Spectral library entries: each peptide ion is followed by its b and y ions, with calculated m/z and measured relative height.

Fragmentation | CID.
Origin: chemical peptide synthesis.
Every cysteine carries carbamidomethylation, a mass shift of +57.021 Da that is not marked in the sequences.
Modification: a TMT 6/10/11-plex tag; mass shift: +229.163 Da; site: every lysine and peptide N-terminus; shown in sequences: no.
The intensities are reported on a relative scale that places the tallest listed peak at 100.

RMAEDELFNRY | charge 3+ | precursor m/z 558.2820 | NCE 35
- 193.639		3 = b1^2+
- 294.678		3 = b3^2+
- 359.199		13 = b4^2+
- 416.713		100 = b5^2+
- 452.225		5 = y3
- 481.234		22 = b6^2+
- 517.312		1 = b2
- 537.776		17 = b7^2+
- 543.249		3 = y8^2+
- 599.294		16 = y4
- 611.310		11 = b8^2+
- 668.332		9 = b9^2+
- 712.378		12 = y5
- 717.392		1 = b4
- 841.420		25 = y6
- 956.447		4 = y7
- 961.461		1 = b6

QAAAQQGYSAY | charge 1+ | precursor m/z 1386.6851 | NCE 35
- 429.266		13 = b2
- 500.303		27 = b3
- 571.340		30 = b4
- 688.294		3 = y6
- 699.399		46 = b5
- 816.352		1 = y7
- 827.457		64 = b6
- 884.479		43 = b7
- 887.389		1 = y8
- 958.427		1 = y9
- 1029.464		4 = y10
- 1047.542		100 = b8
- 1134.574		82 = b9
- 1205.611		82 = b10

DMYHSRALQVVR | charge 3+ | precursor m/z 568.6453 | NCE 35
- 175.119		12 = y1
- 274.187		3 = y2
- 345.197		18 = b1
- 373.256		4 = y3
- 388.684		9 = b4^2+
- 421.272		2 = y7^2+
- 432.200		7 = b5^2+
- 464.788		5 = y8^2+
- 476.238		7 = b2
- 501.314		16 = y4
- 510.250		17 = b6^2+
- 533.317		6 = y9^2+
- 545.769		4 = b7^2+
- 602.311		10 = b8^2+
- 614.398		13 = y5
- 639.301		24 = b3
- 666.340		100 = b9^2+
- 680.369		83 = y11^2+
- 685.436		23 = y6
- 715.874		91 = b10^2+
- 765.408		68 = b11^2+
- 776.360		11 = b4
- 863.392		2 = b5

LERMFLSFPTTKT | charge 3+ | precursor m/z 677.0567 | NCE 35
- 314.703		6 = b3^2+
- 343.254		3 = b1
- 380.223		1 = b4^2+
- 388.739		13 = y5^2+
- 453.757		10 = b5^2+
- 462.274		3 = y6^2+
- 472.297		7 = b2
- 477.323		14 = y2
- 510.299		10 = b6^2+
- 553.815		43 = b7^2+
- 578.371		21 = y3
- 627.349		73 = b8^2+
- 628.398		21 = b3
- 635.866		4 = y9^2+
- 679.419		3 = y4
- 726.400		9 = b10^2+
- 759.438		4 = b4
- 776.472		100 = y5
- 779.437		15 = y11^2+
- 843.958		6 = y12^2+
- 906.507		7 = b5
- 923.540		9 = y6
- 1010.572		7 = y7
- 1019.591		5 = b6
- 1106.623		11 = b7
- 1123.656		1 = y8
- 1253.691		16 = b8

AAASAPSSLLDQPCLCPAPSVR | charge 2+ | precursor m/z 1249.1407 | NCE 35
- 372.244		8 = b2
- 443.282		15 = b3
- 458.272		7 = y4
- 529.309		2 = y5
- 530.314		25 = b4
- 601.351		39 = b5
- 626.362		15 = y6
- 698.403		2 = b6
- 785.435		4 = b7
- 786.393		17 = y7
- 872.468		9 = b8
- 899.477		3 = y8
- 900.443		1 = y16^2+
- 948.969		1 = y17^2+
- 984.487		2 = y18^2+
- 985.552		10 = b9
- 1059.507		3 = y9
- 1098.636		15 = b10
- 1099.041		5 = y21^2+
- 1156.560		53 = y10
- 1213.663		100 = b11
- 1284.619		93 = y11
- 1341.721		32 = b12
- 1399.646		19 = y12
- 1438.774		2 = b13
- 1512.730		17 = y13
- 1598.805		2 = b14
- 1625.814		9 = y14
- 1711.889		10 = b15
- 1712.846		12 = y15
- 1799.878		4 = y16
- 1871.919		7 = b16
- 1896.931		63 = y17
- 1967.968		10 = y18
- 1968.972		7 = b17